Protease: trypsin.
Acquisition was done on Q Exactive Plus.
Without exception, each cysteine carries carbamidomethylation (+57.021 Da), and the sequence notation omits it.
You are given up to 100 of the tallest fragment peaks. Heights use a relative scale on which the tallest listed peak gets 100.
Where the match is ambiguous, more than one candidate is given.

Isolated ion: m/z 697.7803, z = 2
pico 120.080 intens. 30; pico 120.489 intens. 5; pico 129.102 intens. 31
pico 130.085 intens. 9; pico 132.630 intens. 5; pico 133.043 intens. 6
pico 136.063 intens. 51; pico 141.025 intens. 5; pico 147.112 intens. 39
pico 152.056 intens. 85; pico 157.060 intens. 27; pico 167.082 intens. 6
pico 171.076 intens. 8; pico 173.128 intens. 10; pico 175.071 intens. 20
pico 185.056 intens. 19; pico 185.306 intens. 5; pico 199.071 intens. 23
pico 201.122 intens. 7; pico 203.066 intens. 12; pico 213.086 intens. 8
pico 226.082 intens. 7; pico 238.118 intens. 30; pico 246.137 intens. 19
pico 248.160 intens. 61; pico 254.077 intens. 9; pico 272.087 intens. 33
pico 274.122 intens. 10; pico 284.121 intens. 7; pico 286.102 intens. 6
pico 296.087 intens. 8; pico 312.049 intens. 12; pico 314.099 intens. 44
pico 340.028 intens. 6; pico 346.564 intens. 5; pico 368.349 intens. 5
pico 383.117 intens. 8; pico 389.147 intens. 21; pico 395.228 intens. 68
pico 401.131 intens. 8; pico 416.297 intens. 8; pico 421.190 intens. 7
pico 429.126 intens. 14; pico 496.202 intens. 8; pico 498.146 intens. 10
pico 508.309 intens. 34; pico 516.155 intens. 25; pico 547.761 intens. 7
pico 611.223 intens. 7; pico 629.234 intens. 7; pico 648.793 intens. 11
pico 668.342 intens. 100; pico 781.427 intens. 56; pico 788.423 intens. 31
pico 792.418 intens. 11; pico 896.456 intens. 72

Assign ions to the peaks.
147.112 y1 +K, 248.160 y2 +T, 395.228 y3 +F, 508.309 y4 +L, 668.342 y5 +C, 781.427 y6 +I, 896.456 y7 +D, 203.066 b2 +SD, 129.102 y1-18, 130.085 y1-17, 547.761 y9-98^2+, 185.056 b2-18, 272.087 b3-98, 401.131 b4-98, 516.155 b5-98, 629.234 b6-98, 175.071 a2, 648.793 p-98^2+, 274.122 internal IC, 389.147 internal DIC, 421.190 internal CLF, 120.080 Imm-F, 133.043 Imm-C(cam)

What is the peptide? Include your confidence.
#1 SDS(+79.97)EDICLFTK - 0.90
#2 S(+79.97)DSEDICLFTK - 0.05